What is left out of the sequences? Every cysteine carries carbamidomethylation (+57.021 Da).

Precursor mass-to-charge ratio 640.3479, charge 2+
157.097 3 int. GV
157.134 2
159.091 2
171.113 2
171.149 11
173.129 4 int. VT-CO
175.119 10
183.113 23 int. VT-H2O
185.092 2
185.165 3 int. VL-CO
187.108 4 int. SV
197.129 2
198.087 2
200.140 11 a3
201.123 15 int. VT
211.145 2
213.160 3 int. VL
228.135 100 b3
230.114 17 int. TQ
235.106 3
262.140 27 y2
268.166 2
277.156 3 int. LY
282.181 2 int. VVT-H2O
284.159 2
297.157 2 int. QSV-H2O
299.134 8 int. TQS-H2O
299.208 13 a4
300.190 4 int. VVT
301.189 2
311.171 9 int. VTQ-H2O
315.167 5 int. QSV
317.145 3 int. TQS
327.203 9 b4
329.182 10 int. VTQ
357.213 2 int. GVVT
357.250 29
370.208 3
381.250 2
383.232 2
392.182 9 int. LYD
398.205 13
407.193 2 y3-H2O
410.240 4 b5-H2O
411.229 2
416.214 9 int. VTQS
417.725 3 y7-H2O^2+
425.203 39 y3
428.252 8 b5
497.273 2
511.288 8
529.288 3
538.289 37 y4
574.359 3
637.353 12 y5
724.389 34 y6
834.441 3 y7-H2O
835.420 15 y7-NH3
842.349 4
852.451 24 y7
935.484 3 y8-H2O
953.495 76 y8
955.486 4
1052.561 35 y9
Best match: AGVVTQSVLYDK
Confidence: very high
Matched intensity: 83%
Bonds covered: 8 of 11
Stretches of unproven order: A1-V3, D11-K12

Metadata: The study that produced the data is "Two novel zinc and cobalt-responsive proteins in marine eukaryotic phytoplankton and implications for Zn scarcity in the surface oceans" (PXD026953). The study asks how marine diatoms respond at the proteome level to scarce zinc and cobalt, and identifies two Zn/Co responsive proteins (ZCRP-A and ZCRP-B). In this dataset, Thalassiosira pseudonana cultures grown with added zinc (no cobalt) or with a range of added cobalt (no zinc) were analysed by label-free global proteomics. The sample: organism: Thalassiosira pseudonana; strain: CCMP1335; material: whole cells; treatment: cobalt added (no zinc); time: log phase; medium: EDTA-buffered trace metal seawater medium. Protein digestion was performed with trypsin. The instrument in this experiment was Q Exactive.